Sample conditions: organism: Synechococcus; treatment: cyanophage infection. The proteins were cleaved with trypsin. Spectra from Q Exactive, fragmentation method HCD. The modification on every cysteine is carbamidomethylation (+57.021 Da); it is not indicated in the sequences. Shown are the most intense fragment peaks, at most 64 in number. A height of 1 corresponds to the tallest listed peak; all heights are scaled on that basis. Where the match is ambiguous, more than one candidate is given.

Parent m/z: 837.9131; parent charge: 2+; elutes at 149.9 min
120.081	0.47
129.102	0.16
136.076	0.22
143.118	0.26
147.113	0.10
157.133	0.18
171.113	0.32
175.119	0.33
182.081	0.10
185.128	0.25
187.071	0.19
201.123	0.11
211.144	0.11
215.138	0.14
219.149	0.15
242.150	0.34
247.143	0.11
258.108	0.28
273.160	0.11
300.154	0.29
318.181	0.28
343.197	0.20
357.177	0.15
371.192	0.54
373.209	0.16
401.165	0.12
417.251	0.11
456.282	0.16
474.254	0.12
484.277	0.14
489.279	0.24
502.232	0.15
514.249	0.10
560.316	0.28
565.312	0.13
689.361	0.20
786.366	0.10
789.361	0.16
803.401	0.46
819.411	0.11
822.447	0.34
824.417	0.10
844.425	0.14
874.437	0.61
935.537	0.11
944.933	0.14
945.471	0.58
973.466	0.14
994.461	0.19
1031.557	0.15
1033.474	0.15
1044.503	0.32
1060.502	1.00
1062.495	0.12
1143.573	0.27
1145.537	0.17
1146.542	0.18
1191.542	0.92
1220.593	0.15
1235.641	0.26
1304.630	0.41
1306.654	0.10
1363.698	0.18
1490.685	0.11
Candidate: LAGELMDAANEAGSAVR (99%)
Modifications: none
Theoretical neutral mass: 1673.8043 Da
Explained intensity: 55%
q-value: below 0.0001
Neutral mass: 1673.812 Da
Residues the ladder does not order: L1-A2, G13-V16
Marked peaks: 175.119 (y1) | 489.279 (y5) | 560.316 (y6) | 689.361 (y7) | 803.401 (y8) | 874.437 (y9) | 945.471 (y10) | 1060.502 (y11) | 1191.542 (y12) | 1304.630 (y13) | 1490.685 (y15) | 185.128 (b2) | 242.150 (b3) | 371.192 (b4) | 484.277 (b5) | 157.133 (a2) | 343.197 (a4) | 456.282 (a5) | 143.118 (int. AV-CO) | 171.113 (int. AV) | 187.071 (int. GE) | 258.108 (int. AGE) | 300.154 (int. GEL)